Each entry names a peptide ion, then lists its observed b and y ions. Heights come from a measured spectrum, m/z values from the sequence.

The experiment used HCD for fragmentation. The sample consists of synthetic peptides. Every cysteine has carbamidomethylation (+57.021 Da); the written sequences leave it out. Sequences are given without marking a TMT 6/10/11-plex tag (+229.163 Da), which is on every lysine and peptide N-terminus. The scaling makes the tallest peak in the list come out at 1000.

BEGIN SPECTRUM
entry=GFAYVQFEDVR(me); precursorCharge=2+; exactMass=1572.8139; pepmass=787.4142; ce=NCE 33
mass/charge  intensity  label
189.1346  360  y1
287.1917  70  b1
288.2030  1000  y2
403.2299  60  y3
434.2601  80  b2
505.2972  100  b3
532.2725  10  y4
668.3605  160  b4
767.4290  170  b5
807.3995  20  y6
895.4875  90  b6
906.4680  30  y7
1042.5559  40  b7
1069.5312  30  y8
1140.5684  20  y9
1171.5985  20  b8
1286.6255  190  b9
1287.6368  280  y10
1385.6938  20  b10
END SPECTRUM

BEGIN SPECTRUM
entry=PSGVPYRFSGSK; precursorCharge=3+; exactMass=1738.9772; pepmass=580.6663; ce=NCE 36
mass/charge  intensity  label
376.2757  350  y1
377.7185  20  y5++
414.2550  80  b2
455.7690  40  y6++
463.3078  150  y2
471.2765  360  b3
493.7847  210  b7++
520.3292  330  y3
537.3007  30  y7++
567.3189  50  b8++
570.3448  1000  b4
585.8271  130  y8++
607.3613  440  y4
610.8349  50  b9++
635.3613  40  y9++
663.8720  90  y10++
682.8616  40  b11++
707.3880  130  y11++
754.4297  520  y5
830.4610  90  b6
1170.6469  110  y8
END SPECTRUM

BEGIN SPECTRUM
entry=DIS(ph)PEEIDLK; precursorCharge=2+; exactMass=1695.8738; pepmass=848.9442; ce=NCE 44
mass/charge  intensity  label
345.1971  1000  b1
376.2757  470  y1
458.2812  200  b2
489.3598  450  y2
604.3867  120  y3
717.4708  50  y4
1072.6088  60  y7
END SPECTRUM

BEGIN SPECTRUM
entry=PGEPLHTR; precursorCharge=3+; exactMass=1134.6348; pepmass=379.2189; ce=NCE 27
mass/charge  intensity  label
175.1190  100  y1
207.1164  230  y3++
263.6584  20  y4++
276.1666  190  y2
312.1848  340  y5++
384.2444  300  b2
413.2256  710  y3
430.7450  20  b6++
513.2870  1000  b3
526.3096  180  y4
610.3398  60  b4
623.3624  170  y5
723.4238  110  b5
809.4265  20  y7
END SPECTRUM

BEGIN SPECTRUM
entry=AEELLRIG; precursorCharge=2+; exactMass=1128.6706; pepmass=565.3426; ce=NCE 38
mass/charge  intensity  label
189.1234  180  y2
301.2073  190  b1
345.2245  90  y3
430.2499  230  b2
458.3085  80  y4
471.2845  1000  b6++
527.8265  60  b7++
559.2925  790  b3
571.3926  290  y5
672.3766  940  b4
700.4352  220  y6
785.4606  330  b5
829.4778  170  y7
END SPECTRUM

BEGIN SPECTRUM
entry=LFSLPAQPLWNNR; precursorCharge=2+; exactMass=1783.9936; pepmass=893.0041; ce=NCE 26
mass/charge  intensity  label
175.1190  90  y1
289.1619  30  y2
343.2543  520  b1
403.2048  60  y3
490.3227  310  b2
548.2883  10  y9++
577.3547  400  b3
589.2841  60  y4
604.8304  10  y10++
690.4388  940  b4
702.3682  10  y5
787.4915  20  b5
799.4210  320  y6
858.5287  90  b6
927.4796  50  y7
986.5872  330  b7
998.5167  50  y8
1095.5695  1000  y9
1196.7241  50  b9
1208.6534  130  y10
1295.6855  190  y11
1382.8033  40  b10
1442.7539  260  y12
1496.8463  20  b11
1610.8893  20  b12
END SPECTRUM

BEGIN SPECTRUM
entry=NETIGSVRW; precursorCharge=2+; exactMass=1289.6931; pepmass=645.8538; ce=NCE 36
mass/charge  intensity  label
205.0972  150  y1
344.2131  300  b1
361.1983  120  y2
460.2667  70  y3
473.2557  530  b2
474.2509  70  y8++
543.8089  680  b8++
547.2987  50  y4
574.3034  840  b3
604.3202  250  y5
687.3875  540  b4
717.4042  220  y6
744.4089  660  b5
818.4519  540  y7
831.4410  1000  b6
930.5094  400  b7
947.4945  900  y8
END SPECTRUM

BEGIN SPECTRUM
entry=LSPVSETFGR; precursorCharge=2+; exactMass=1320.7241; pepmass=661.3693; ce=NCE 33
mass/charge  intensity  label
175.1190  310  y1
232.1404  60  y2
343.2543  1000  b1
379.2088  80  y3
430.2863  800  b2
446.7298  20  y8++
480.2565  500  y4
490.2458  20  y9++
609.2991  40  y5
626.4075  330  b4
696.3311  120  y6
713.4395  140  b5
842.4821  380  b6
892.4523  610  y8
943.5298  230  b7
979.4843  730  y9
1090.5981  70  b8
1147.6196  140  b9
END SPECTRUM

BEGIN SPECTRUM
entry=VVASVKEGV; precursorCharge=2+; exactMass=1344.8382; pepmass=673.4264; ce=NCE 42
mass/charge  intensity  label
329.2386  1000  b1
428.3070  550  b2
499.3441  370  b3
521.8549  160  b6++
586.3762  600  b4
614.8869  70  b8++
661.4082  370  y4
685.4446  200  b5
760.4766  110  y5
847.5087  210  y6
918.5458  290  y7
1017.6142  320  y8
END SPECTRUM

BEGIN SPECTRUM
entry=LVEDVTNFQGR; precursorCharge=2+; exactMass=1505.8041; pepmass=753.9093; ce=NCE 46
mass/charge  intensity  label
175.1190  430  y1
232.1404  130  y2
343.2543  610  b1
360.1990  90  y3
442.3227  260  b2
507.2674  90  y4
571.3653  210  b3
621.3104  60  y5
686.3922  1000  b4
722.3580  50  y6
785.4606  140  b5
821.4265  210  y7
886.5083  50  b6
936.4534  40  y8
1000.5513  40  b7
1065.4960  20  y9
1164.5643  20  y10
END SPECTRUM

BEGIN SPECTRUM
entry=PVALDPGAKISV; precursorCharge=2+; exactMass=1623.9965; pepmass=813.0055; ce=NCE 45
mass/charge  intensity  label
205.1183  20  y2
327.2230  120  b1
426.2914  1000  b2
497.3285  940  b3
610.4125  240  b4
654.4080  20  b9++
675.4603  120  y4
725.4395  840  b5
746.4974  60  y5
803.5188  60  y6
822.4922  20  b6
879.5137  40  b7
900.5716  430  y7
950.5508  30  b8
1015.5985  30  y8
1199.7197  10  y10
END SPECTRUM

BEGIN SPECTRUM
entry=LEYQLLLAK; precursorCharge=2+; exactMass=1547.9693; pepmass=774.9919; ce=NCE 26
mass/charge  intensity  label
343.2543  560  b1
376.2757  830  y1
447.3128  1000  y2
472.2969  860  b2
560.3969  900  y3
635.3602  400  b3
673.4810  740  y4
763.4188  590  b4
786.5651  490  y5
876.5028  840  b5
914.6236  350  y6
989.5869  960  b6
1077.6869  630  y7
1102.6710  690  b7
1173.7081  580  b8
1206.7295  550  y8
END SPECTRUM